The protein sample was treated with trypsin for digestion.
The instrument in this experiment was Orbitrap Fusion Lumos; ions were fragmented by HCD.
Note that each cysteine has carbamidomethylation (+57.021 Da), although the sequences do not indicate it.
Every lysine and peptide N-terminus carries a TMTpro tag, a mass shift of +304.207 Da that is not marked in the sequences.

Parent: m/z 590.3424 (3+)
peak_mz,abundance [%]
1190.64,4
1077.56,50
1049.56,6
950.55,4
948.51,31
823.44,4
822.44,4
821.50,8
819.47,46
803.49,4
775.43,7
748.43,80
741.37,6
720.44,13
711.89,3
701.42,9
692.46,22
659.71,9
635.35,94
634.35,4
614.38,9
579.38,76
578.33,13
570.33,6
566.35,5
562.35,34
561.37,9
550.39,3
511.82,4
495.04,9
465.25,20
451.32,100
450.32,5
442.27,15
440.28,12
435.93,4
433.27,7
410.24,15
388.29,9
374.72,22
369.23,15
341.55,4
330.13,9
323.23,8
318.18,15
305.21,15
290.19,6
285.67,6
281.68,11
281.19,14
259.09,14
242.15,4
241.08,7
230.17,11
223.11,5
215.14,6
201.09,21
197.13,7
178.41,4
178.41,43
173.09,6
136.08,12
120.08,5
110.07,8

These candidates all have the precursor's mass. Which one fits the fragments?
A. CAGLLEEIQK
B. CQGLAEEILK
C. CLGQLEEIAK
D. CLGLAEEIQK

Candidate D. Matched b and y ions per candidate: 11 for A, 2 for B, 4 for C and 14 for D.

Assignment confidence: 0.99
Fragment assignments:
451.32  y1
635.35  b3
748.43  b4
579.38  y2
1077.56  b7
819.47  b5
562.35  y2-NH3
948.51  b6
692.46  y3
201.09  int(AE)
465.25  b1
305.21  cleaved tag
259.09  int(EE)
578.33  b2
720.44  a4
281.68  y2-NH3^2+
561.37  y2-H2O
330.13  int(AEE)
821.50  y4
241.08  int(EE-H2O)
173.09  int(AE-CO)
290.19  y2^2+
1049.56  a7
950.55  y5
242.15  int(IQ)
803.49  y4-H2O
1190.64  b8